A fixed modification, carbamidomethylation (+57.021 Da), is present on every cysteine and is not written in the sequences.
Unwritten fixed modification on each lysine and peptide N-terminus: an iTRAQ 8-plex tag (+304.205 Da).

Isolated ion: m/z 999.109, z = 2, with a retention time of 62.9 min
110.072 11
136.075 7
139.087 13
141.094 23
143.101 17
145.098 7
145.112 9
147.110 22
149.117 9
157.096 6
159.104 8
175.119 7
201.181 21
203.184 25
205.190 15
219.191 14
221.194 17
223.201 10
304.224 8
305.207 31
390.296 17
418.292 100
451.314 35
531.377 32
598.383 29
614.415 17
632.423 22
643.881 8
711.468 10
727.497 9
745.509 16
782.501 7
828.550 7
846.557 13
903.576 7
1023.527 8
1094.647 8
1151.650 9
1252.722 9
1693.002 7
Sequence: IITLTGPTNAIFK 0.99
Modified residues: only the fixed ones
Chemical formula: C79[13C]14H157N21[15N]2O24
Monoisotopic mass: 1996.2182 Da
Share of listed intensity explained: 53%
Taxon: Sus scrofa
Precursor neutral mass: 1996.203 Da
Order taken from the database: P7-N9
Peak assignments: 451.314 y1+ | 598.383 y2+ | 711.468 y3+ | 782.501 y4+ | 1094.647 y7+ | 1151.650 y8+ | 1252.722 y9+ | 418.292 b1+ | 531.377 b2+ | 632.423 b3+ | 745.509 b4+ | 846.557 b5+ | 903.576 b6+ | 614.415 b3-H2O+ | 727.497 b4-H2O+ | 828.550 b5-H2O+ | 390.296 a1+

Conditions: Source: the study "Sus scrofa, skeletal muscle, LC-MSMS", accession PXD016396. Sample from Sus scrofa domesticus. Sample conditions: run type: fraction series; strain: Duroc x Landrace x Large White crossbred; material: longissimus dorsi skeletal muscle; multiplexed diets: control (1.31% lysine), lysine deficiency (0.83% lysine), lysine rescue, pooled reference; fraction: 14. Proteins were subjected to digestion with trypsin. Fragmentation was carried out by HCD, with Orbitrap Fusion as the instrument.